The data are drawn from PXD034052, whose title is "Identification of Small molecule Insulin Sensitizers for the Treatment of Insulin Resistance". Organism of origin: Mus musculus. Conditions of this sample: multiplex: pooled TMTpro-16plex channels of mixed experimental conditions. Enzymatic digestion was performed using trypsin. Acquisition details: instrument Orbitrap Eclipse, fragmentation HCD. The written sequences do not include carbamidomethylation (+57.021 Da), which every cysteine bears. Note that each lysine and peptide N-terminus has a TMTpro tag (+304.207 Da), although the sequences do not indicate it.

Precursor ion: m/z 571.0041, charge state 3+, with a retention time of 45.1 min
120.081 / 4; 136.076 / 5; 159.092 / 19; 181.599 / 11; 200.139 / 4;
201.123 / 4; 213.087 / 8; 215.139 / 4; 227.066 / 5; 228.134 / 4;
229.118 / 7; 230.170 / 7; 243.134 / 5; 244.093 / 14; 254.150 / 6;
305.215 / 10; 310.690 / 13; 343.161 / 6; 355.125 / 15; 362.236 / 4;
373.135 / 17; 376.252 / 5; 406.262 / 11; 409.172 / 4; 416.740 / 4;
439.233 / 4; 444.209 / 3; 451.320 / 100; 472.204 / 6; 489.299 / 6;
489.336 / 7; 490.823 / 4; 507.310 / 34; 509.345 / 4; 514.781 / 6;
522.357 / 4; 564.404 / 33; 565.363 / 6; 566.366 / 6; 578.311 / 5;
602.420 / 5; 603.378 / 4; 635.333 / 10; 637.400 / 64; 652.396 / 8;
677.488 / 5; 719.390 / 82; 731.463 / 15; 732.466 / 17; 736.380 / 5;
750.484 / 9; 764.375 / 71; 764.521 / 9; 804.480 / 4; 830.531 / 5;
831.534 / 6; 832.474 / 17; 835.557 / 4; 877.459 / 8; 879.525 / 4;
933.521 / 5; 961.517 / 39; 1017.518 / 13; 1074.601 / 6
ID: TTPDIEIWK - 99%
Calculated monoisotopic mass: 1709.9849 Da
Precursor error: +3.2 ppm
Bonds covered: 7 of 8
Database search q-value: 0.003
From protein: Teneurin-3 (Tenm3, Q9WTS6)
Position in protein: 2381-2389
Observed mass: 1709.990 Da
Annotation: 451.320 is y1+, 719.390 is b4+, 637.400 is y2+, 961.517 is b6+, 507.310 is b2+, 159.092 is imm W, 832.474 is b5+, 310.690 is y2-NH3++, 406.262 is b1+, 305.215 is intact tag, 750.484 is y3+, 213.087 is int(PD), 229.118 is int(DI), 1074.601 is b7+, 489.299 is b2-H2O+, 243.134 is int(IE), 933.521 is a6+, 201.123 is int(DI-CO), 804.480 is a5+, 215.139 is int(IE-CO), 879.525 is y4+